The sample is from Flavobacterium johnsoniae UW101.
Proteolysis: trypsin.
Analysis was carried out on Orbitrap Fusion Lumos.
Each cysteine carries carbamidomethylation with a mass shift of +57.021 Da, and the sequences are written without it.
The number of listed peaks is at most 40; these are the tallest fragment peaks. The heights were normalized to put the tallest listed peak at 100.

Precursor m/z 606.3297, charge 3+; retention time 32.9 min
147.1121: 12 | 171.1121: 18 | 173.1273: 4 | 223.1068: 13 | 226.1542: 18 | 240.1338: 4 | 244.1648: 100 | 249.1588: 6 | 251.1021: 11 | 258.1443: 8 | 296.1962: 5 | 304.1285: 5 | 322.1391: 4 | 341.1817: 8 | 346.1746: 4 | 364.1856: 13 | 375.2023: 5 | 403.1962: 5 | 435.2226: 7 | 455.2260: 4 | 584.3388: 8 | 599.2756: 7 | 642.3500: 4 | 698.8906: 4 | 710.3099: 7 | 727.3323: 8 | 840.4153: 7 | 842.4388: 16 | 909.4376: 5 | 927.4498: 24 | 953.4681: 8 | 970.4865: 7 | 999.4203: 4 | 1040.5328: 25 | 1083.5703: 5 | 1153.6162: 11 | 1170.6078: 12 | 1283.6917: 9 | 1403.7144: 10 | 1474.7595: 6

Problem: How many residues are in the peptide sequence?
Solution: 17 residues long.

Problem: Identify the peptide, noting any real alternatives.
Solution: {"VASYILSLQGSNPKDPK": 0.99}

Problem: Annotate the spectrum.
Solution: 147.1121 = y1 | 171.1121 = b2 | 223.1068 = int. SY-CO | 226.1542 = y2-H2O | 240.1338 = b3-H2O | 244.1648 = y2 | 251.1021 = int. SY | 258.1443 = b3 | 304.1285 = int. ASY-H2O | 322.1391 = int. ASY | 341.1817 = y3-H2O | 346.1746 = int. SYI-H2O | 364.1856 = int. SYI | 403.1962 = b4-H2O | 435.2226 = int. ASYI | 455.2260 = int. NPKD | 584.3388 = y5 | 642.3500 = y12++ | 698.8906 = y13++ | 842.4388 = y8 | 953.4681 = y9-NH3 | 970.4865 = y9 | 1083.5703 = y10 | 1170.6078 = y11 | 1283.6917 = y12

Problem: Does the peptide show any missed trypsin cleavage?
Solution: Uncut after K14; total 1.